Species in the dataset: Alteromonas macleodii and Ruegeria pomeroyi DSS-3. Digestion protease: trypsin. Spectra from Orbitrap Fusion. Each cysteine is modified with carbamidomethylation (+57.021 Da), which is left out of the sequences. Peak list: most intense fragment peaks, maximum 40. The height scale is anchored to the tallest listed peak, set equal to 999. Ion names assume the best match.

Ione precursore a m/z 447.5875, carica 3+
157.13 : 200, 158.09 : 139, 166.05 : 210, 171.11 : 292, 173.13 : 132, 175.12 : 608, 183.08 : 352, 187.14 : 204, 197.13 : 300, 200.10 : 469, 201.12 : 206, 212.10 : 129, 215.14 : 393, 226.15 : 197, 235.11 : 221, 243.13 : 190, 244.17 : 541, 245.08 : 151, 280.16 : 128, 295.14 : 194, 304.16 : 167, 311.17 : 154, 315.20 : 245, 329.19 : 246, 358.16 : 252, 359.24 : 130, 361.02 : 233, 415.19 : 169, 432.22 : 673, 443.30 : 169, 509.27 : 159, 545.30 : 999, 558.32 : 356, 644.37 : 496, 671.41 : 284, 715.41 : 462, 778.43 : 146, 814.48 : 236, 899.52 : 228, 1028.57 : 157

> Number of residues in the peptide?
The peptide has 12 residues.

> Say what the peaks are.
b2-NH3 183.08, b2 200.10, y2-H2O 226.15, y2 244.17, y3 315.20, int IED 358.16, y4 443.30, y5 558.32, y6 671.41, y8 899.52

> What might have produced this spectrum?
AQIEDLIDKAPK - probable
Another precursor seems to contribute: LTNPTVAVLQER [z=3] - y1 175.12, b2 215.14, y2 304.16, y3 432.22, y4 545.30, y5 644.37, y6 715.41, y7 814.48